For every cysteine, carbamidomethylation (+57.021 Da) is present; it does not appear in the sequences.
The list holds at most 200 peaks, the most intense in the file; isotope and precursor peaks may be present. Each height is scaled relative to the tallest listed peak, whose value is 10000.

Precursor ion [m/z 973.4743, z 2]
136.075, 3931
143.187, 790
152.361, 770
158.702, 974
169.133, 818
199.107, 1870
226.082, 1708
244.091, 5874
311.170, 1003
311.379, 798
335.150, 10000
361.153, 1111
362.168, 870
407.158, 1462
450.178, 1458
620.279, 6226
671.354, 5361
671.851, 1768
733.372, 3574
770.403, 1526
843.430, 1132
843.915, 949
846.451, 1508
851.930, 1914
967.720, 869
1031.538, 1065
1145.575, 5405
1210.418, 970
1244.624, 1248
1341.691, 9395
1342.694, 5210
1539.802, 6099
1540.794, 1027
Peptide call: ENYPTPVNGQLLGIDCR, 0.99
Modifications: only the fixed ones | Molecular formula: C83H132N24O28S | Mass error: -1.2 ppm | Share of listed intensity explained: 90% | Backbone bonds with an ion: 11 of 16 | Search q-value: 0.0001 | Source protein: Eukaryotic translation initiation factor 3 subunit H (TGGT1_251500, S7UZZ8) | Species: Toxoplasma gondii | Order taken from the database: E1-N2, P4-T5, G9-Q10, G13-I14, C16-R17
Peaks accounted for: y2+ +CR (335.150), y3+ +D (450.178), y5+ +GI (620.279), y6+ +L (733.372), y7+ +L (846.451), y9+ +GQ (1031.538), y10+ +N (1145.575), y11+ +V (1244.624), y12+ +P (1341.691), y12++ (671.354), y14+ +PT (1539.802), y14++ (770.403), y15++ +Y (851.930), b2+ +EN (244.091), b3+ +Y (407.158), y15-NH3++ (843.430), b2-H2O+ (226.082), PT internal (199.107), PVN internal (311.170), Y immonium (136.075), y12++ isotope (671.851), y12+ isotope (1342.694), y14+ isotope (1540.794)

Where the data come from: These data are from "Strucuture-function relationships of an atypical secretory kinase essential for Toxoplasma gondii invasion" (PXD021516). Sampled organism(s): Toxoplasma gondii GT1. Toxoplasma gondii tachyzoites with the rhoptry kinase RON13 knocked down were compared with parental parasites. RON4 was immunoprecipitated and analysed by mass spectrometry to study the RON complex. The study aims to show how RON13 affects phosphorylation and invasion. Digestion enzyme: trypsin. Run on Q Exactive Plus.